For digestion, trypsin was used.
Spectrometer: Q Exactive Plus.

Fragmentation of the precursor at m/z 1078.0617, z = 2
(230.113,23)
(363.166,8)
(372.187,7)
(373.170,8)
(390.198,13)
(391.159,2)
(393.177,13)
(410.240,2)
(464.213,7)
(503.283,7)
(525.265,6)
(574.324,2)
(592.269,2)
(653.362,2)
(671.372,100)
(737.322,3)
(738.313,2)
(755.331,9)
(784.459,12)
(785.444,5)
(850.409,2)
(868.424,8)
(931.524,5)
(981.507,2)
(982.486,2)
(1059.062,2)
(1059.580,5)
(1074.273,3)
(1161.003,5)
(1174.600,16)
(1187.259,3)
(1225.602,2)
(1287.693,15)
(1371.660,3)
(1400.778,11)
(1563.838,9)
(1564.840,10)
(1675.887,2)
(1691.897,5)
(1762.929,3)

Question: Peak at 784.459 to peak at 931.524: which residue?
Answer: The separation is 147.065, consistent with phenylalanine (F) at residue mass 147.068.

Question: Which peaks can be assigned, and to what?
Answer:
390.198 → y3
503.283 → y4
574.324 → y5
671.372 → y6
784.459 → y7
931.524 → y8
1059.580 → y9
1174.600 → y10
1287.693 → y11
1400.778 → y12
1563.838 → y13
1691.897 → y14
1762.929 → y15
230.113 → b2
393.177 → b3
464.213 → b4
592.269 → b5
755.331 → b6
868.424 → b7
981.507 → b8
1371.660 → b11
372.187 → y3-H2O
373.170 → y3-NH3
653.362 → y6-H2O
737.322 → b6-H2O
738.313 → b6-NH3
850.409 → b7-H2O
363.166 → internal QYA
391.159 → internal DQF
410.240 → internal PAIQ
525.265 → internal PAIQD
1564.840 → y13 M+1

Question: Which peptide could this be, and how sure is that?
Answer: TQYAQYLLDQFIPAIQDK, very strong, 99%

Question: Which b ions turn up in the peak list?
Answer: b2, b3, b4, b5, b6, b7, b8 and b11.

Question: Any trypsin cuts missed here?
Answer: No missed cleavages.